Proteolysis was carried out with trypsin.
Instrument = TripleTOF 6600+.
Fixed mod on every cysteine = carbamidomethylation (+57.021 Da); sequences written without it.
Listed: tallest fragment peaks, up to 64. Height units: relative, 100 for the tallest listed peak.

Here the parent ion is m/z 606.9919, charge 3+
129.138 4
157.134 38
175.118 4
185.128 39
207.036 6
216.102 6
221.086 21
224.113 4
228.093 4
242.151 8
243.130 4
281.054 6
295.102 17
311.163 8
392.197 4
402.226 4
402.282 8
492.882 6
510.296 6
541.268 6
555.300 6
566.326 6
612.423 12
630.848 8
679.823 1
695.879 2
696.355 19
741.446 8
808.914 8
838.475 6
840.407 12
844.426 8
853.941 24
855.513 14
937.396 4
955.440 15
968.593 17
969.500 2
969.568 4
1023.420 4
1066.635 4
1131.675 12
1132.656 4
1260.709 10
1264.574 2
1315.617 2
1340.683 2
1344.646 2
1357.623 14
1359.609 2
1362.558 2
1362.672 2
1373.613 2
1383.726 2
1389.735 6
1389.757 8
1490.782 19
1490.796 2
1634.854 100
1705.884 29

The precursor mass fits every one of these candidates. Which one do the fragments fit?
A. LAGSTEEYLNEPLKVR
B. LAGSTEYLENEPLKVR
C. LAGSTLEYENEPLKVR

A: LAGSTEEYLNEPLKVR. Per candidate, the matched b and y ions number 14 for A, 12 for B and 10 for C.

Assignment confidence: 99%
Labelled peaks: 157.13 -> a2 | 175.12 -> y1 | 185.13 -> b2 | 242.15 -> b3 | 402.28 -> y3 | 541.27 -> b6-H2O | 566.33 -> y9++ | 612.42 -> y5 | 630.85 -> y10++ | 808.91 -> y14-H2O++ | 838.48 -> y7-NH3 | 844.43 -> y15-H2O++ | 855.51 -> y7 | 968.59 -> y8 | 1260.71 -> y10 | 1389.74 -> y11 | 1490.78 -> y12 | 1634.85 -> y14 | 1705.88 -> y15